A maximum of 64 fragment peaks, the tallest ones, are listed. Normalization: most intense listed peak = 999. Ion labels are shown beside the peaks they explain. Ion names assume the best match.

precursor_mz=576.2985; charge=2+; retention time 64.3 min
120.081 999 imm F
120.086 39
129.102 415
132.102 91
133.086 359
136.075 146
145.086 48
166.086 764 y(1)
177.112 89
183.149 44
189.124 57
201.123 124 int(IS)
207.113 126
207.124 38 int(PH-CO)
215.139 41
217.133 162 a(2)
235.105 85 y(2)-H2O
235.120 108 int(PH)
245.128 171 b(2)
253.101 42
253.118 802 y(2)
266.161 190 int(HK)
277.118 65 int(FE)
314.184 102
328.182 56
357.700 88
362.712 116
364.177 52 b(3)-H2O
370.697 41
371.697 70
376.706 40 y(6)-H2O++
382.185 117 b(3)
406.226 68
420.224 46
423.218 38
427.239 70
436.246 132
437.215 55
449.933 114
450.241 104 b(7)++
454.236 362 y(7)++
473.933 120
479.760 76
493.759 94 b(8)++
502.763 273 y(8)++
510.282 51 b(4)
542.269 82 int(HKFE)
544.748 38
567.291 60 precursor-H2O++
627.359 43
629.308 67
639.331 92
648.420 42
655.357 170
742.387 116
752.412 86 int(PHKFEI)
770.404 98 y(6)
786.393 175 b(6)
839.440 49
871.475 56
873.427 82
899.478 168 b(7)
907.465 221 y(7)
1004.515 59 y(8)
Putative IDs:
* FPHKFEISF | 99%
Mods: none; Mass error: +1.1 ppm; Explained intensity: 62%; Bonds covered: 7 of 8; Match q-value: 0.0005; Organism: Homo sapiens; Measured neutral mass: 1150.582 Da; Order not fixed by the main ion series: F5-E6

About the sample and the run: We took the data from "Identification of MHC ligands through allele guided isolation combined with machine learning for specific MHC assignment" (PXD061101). Source organism: Homo sapiens. W6/32 immunoprecipitation of MHC class I from CHAPS lysates, TFA elution, split onto C18 Sep-Pak with 5/20/35/50% ACN or sequential elution, C18 desalting; nanoLC (EASY-nLC 1200, C18-AQ, 44 min) on Orbitrap Exploris 480 / Q Exactive, DDA. Experimental condition: strain: LP-1; material: cell line MHC class I immunopeptides; extract: 35% acetonitrile C18 elution. The peptides were analyzed without enzymatic digestion. Method used for fragmentation: HCD.